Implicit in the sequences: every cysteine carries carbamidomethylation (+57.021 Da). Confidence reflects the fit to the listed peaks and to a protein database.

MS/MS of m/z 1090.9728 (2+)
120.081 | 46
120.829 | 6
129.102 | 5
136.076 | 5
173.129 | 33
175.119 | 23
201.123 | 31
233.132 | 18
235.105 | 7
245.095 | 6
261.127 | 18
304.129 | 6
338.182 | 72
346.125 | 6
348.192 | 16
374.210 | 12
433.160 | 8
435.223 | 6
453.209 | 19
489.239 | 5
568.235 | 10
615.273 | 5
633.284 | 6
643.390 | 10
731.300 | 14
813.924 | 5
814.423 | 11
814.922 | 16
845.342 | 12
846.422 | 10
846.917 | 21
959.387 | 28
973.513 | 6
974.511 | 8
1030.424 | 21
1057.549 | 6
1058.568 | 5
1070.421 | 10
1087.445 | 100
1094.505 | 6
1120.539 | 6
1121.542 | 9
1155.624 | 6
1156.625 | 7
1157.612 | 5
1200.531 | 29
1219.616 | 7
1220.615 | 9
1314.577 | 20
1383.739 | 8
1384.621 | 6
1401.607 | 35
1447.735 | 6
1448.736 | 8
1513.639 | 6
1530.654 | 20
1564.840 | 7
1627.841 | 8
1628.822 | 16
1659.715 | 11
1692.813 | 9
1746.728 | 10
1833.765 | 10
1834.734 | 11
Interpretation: SLFSSEESNLGANNYDDYR 0.99
Modified residues: none
Bonds covered: 16 of 18
Source protein: Vitronectin (VTN, P04004)
Taxon: Homo sapiens
Neutral mass: 2179.931 Da
Cleavage: one end was not made by the enzyme
Explained peaks: immonium F = 120.081; immonium Y = 136.076; a2 = 173.129; y1 = 175.119; b2 = 201.123; y2 = 338.182; internal SEE = 346.125; b3 = 348.192; internal SSEE = 433.160; b4 = 435.223; y3 = 453.209; y4 = 568.235; b6-H2O = 633.284; y5 = 731.300; y6 = 845.342; y7 = 959.387; y8 = 1030.424; y9-NH3 = 1070.421; y9 = 1087.445; b10 = 1094.505; y10 = 1200.531; y11 = 1314.577; y12 = 1401.607; y13 = 1530.654; y15 = 1746.728; y16 = 1833.765

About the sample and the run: organism=Homo sapiens. Conditions of this sample: material: integrin adhesion complexes from keratinocytes; time: 72 h culture; extract: DTBP-crosslinked integrin adhesion complex isolation, in-gel trypsin digestion. The digestion used trypsin. Run on Q Exactive HF.